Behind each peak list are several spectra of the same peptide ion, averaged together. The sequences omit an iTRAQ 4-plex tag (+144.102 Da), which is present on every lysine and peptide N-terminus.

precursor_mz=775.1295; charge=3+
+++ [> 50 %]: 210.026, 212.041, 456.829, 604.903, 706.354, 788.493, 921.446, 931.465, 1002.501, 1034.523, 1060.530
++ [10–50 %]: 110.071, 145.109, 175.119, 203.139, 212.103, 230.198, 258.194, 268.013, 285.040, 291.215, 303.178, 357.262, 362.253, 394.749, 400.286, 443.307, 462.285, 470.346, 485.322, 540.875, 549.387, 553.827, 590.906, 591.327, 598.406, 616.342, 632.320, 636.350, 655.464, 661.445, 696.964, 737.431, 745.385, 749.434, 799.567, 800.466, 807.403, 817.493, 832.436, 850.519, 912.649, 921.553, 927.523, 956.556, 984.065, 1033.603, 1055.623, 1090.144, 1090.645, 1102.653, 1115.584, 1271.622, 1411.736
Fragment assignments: 175.12 y_1 +R, 303.18 y_2 +Q, 616.34 y_5 +ALE, 745.39 y_6 +E, 931.47 y_7 +W, 1002.50 y_8 +A, 1115.58 y_9 +L, 1411.74 y_12 +PAQ, 927.52 y_15²⁺ +GKL, 984.07 y_16²⁺ +I, 1033.60 y_17²⁺ +V, 258.19 b_1 +L, 357.26 b_2 +V, 470.35 b_3 +I, 799.57 b_5 +GK, 400.29 b_5²⁺, 912.65 b_6 +L, 456.83 b_6²⁺, 540.88 b_8²⁺ +PA, 604.90 b_9²⁺ +Q, 661.45 b_10²⁺ +L, 696.96 b_11²⁺ +A, 230.20 a_1, 443.31 internal IGK, 145.11 cleaved tag
Candidates:
1. LVIGKLPAQLAWEALEQR - very strong
PTMs: only the fixed ones
Share of listed intensity explained: 39%
Backbone bonds with an ion: 13 of 17

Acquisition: Sample source (organism): Plasmodium falciparum. Tandem mass spectra were obtained by HCD.